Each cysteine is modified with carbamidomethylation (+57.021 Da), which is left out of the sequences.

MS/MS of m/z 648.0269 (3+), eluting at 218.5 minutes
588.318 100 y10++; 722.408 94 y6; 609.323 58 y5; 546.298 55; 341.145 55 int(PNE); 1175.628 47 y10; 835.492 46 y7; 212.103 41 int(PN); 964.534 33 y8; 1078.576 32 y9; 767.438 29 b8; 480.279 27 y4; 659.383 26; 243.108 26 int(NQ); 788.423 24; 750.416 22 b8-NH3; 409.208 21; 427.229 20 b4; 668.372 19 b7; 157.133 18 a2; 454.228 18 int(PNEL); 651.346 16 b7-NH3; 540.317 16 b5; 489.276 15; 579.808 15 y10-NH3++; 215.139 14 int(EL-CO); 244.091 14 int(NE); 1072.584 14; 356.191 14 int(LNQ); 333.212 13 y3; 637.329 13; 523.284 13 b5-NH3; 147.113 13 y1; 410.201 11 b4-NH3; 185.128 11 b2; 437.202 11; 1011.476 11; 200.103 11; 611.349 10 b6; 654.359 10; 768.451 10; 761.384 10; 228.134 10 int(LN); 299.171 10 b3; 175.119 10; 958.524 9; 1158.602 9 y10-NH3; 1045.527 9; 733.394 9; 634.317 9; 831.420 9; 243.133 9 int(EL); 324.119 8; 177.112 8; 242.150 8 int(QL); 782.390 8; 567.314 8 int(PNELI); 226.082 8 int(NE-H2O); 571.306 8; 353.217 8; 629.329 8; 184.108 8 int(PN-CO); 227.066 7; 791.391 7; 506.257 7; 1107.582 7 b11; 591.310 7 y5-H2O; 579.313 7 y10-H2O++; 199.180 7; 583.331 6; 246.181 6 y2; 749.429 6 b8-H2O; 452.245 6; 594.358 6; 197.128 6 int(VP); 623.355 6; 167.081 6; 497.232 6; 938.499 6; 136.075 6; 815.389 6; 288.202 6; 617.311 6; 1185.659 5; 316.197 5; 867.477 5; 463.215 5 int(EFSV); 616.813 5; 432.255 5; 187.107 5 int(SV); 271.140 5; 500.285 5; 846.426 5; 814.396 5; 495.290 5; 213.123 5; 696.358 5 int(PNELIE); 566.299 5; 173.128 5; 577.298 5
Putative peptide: ALNQLAGVPNELIEFSVK
Chance of being right: 0.99
Could also be: nothing close
Modified residues: none | Elemental formula: C88H144N22O27 | Mass error: +0.9 ppm | Backbone bonds with an ion: 16 of 17 | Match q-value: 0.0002 | Precursor neutral mass: 1941.059 Da | Residues whose order the peaks leave open: A1-L2

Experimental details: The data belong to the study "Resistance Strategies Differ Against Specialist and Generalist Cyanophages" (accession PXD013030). Sample conditions: organism: Synechococcus; treatment: uninfected. Digestion protease: trypsin. The measurements used Q Exactive as the mass spectrometer and HCD for fragmentation.